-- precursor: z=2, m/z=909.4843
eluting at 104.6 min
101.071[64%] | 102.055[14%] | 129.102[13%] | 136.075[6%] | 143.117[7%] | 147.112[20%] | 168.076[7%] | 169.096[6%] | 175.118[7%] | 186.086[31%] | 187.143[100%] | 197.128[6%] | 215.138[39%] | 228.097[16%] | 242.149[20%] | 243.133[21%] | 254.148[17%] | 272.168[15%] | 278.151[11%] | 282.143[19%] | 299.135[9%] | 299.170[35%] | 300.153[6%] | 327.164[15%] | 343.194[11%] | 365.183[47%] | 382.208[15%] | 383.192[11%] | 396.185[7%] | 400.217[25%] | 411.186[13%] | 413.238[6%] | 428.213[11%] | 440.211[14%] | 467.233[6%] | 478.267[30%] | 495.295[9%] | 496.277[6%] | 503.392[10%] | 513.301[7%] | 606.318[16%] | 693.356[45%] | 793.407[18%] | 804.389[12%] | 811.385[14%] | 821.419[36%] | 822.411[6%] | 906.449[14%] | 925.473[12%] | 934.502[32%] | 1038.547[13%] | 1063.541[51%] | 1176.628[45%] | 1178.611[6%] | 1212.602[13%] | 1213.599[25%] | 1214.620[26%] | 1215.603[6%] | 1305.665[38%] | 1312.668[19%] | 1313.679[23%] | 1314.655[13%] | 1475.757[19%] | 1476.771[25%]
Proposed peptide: TLQGLEIELQSQLSMK, 50% / TIQGLEIELQSQLSMK, 50%
The I/L forms fit the peaks equally well.
Neutral mass: 1816.954 Da
Matched peaks (top candidate):
101.071,imm. Q
102.055,imm. E
129.102,y1-H2O
147.112,y1
186.086,int(QG)
187.143,a2
197.128,b2-H2O
215.138,b2
242.149,int(LQ)
243.133,int(LE)
278.151,y2
282.143,int(GLE-H2O)
299.170,int(LQG)
300.153,int(GLE)
343.194,b3
365.183,y3
382.208,b4-H2O
383.192,b4-NH3
400.217,b4
413.238,int(GLEI)
428.213,int(QGLE)
478.267,y4
495.295,b5-H2O
496.277,b5-NH3
513.301,b5
606.318,y5
693.356,y6
793.407,y14-H2O++
804.389,y7-NH3
821.419,y7
934.502,y8
1063.541,y9
1176.628,y10
1305.665,y11
1475.757,y13
1476.771,y13 iso1

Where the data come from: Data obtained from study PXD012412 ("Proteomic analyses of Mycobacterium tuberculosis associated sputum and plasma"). Species in the dataset: Mycobacterium tuberculosis and Homo sapiens. Protease for the digest: trypsin. Instrument = Q Exactive; fragmentation = HCD.